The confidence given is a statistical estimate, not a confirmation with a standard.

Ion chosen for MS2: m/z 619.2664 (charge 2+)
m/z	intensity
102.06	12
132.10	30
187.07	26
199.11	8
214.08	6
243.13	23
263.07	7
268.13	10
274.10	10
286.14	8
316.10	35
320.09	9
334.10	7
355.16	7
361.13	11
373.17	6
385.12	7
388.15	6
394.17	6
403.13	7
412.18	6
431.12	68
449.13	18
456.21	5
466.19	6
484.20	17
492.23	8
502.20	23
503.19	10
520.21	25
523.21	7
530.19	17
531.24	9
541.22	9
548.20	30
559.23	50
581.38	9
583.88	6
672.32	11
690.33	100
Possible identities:
#1 EGM(ox)DVPTSSGEL: 99%
Mods: oxidation on M3; Monoisotopic mass: 1236.5180 Da; Error: +0.2 ppm; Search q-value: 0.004; Protein: Pepsin A (PGA, P00791); Location: 346-357; Organism: Sus scrofa; Precursor neutral mass: 1236.518 Da
Ions assigned:
102.06 → a1
132.10 → y1
187.07 → b2
199.11 → internal PT
243.13 → y2-18
263.07 → internal M(ox)D
268.13 → internal PTS-18
274.10 → internal SGE
286.14 → internal PTS
316.10 → b3-18
320.09 → internal GM(ox)D
334.10 → b3
361.13 → internal SSGE
373.17 → internal PTSS
431.12 → b4-18
449.13 → b4
484.20 → b5-64
492.23 → y5
520.21 → a5
530.19 → b5-18
548.20 → b5
559.23 → internal PTSSGE
672.32 → y7-18
690.33 → y7

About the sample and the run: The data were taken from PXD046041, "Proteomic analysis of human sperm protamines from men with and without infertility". The sample analysed here came from Homo sapiens. Recorded for this sample: material: sperm; extract: acid-extracted protamines, gel bands of protamine 1 and 2. Protein digestion was performed with chymotrypsin. The spectra were recorded on Orbitrap Fusion Lumos.